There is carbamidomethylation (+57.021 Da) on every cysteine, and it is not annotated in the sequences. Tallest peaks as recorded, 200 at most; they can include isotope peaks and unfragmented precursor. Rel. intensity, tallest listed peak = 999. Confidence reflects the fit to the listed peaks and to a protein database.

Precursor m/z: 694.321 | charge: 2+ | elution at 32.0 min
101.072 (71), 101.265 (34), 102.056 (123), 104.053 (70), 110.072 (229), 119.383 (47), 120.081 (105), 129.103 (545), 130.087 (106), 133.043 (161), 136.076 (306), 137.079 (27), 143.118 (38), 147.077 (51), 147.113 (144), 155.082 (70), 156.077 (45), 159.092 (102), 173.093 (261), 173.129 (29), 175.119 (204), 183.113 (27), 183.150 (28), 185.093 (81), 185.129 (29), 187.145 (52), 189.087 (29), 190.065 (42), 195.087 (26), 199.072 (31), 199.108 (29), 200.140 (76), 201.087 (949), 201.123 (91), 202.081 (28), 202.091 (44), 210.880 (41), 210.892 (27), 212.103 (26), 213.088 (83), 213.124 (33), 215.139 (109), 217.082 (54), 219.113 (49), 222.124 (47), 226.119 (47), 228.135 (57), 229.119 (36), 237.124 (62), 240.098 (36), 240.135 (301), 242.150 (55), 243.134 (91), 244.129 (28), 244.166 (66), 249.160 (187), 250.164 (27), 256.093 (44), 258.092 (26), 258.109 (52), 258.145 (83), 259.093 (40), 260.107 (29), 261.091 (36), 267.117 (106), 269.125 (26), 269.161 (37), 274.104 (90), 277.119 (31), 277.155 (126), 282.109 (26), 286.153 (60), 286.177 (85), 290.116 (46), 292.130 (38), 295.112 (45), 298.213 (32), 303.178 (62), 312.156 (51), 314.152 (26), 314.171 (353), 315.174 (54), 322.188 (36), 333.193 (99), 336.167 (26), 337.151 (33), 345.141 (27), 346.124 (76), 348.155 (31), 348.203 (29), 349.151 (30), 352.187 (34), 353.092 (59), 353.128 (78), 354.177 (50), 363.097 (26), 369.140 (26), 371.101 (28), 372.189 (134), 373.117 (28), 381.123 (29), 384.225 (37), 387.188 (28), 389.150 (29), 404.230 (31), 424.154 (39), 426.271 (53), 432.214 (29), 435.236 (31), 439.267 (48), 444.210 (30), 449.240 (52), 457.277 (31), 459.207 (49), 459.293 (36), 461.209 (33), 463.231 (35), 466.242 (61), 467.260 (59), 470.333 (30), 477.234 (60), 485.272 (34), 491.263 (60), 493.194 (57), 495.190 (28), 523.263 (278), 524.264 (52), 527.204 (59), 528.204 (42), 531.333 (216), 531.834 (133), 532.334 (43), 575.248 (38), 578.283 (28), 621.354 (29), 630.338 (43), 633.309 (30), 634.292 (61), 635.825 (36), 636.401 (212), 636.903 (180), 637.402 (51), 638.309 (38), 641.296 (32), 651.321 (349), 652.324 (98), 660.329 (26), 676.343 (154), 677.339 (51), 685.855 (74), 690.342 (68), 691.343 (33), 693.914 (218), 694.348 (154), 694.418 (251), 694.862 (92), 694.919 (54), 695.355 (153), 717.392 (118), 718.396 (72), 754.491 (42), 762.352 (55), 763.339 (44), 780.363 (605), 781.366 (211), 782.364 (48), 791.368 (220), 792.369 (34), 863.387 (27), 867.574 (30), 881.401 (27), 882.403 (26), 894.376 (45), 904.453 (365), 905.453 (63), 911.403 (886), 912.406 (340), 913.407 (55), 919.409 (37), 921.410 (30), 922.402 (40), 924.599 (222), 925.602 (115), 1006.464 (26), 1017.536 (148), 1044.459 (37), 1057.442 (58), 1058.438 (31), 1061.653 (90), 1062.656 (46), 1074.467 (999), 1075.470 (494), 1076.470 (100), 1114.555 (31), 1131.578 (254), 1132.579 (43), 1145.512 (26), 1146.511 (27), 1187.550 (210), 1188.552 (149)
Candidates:
1) AEIFM[Oxidation]EQGYQR, probability 0.99
PTMs: oxidation on M5
Elemental formula: C60H90N16O20S
Matched intensity: 35%
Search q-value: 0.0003
Protein match: CD109 antigen (LOC116299474, A0A6P8I7L3)
Measured neutral mass: 1386.627 Da
Order not fixed by the main ion series: A1-E2, F4-M5
Labelled peaks: 1074.467 is y8; 201.087 is b2; 780.363 is y6; 1075.470 is y8 isotope; 314.171 is b3; 651.321 is y5; 136.076 is Imm-Y; 523.263 is y4; 173.093 is a2; 781.366 is y6 isotope; 1187.550 is y9; 175.119 is y1; 1188.552 is y9 isotope; 102.056 is Imm-E; 120.081 is Imm-F; 1076.470 is y8 2nd isotope; 652.324 is y5 isotope; 286.177 is a3; 101.072 is Imm-Q; 104.053 is Imm-M; 303.178 is y2; 466.242 is y3; 634.292 is y5-NH3; 286.153 is y2-NH3; 1057.442 is y8-NH3; 762.352 is y6-H2O; 315.174 is b3 isotope; 524.264 is y4 isotope; 782.364 is y6 2nd isotope; 202.091 is b2 isotope; 763.339 is y6-NH3; 922.402 is b8; 424.154 is int. FM[Oxidation]E; 1058.438 is y8-NH3 isotope; 349.151 is int. QGY; 137.079 is Imm-Y isotope
Probable co-eluting peptide: EKNILDGQSAWK, charge 2, m/z 694.86; its peaks: 147.113 is y1; 258.145 is b2; 333.193 is y2; 372.189 is b3; 404.230 is y3; 485.272 is b4; 491.263 is y4; 676.343 is y6; 791.368 is y7; 904.453 is y8; 1017.536 is y9; 1131.578 is y10

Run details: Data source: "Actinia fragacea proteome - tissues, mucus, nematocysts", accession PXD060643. Organism: Actinia fragacea. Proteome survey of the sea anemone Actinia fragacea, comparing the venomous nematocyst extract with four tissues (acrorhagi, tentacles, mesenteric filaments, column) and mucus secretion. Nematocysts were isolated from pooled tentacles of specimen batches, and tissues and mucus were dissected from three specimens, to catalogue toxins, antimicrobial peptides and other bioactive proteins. Conditions of this sample: extract: SDT buffer protein extract, trypsin digest. Proteins were proteolysed with trypsin. The fragmentation method was HCD, and the measurements were made on Q Exactive HF.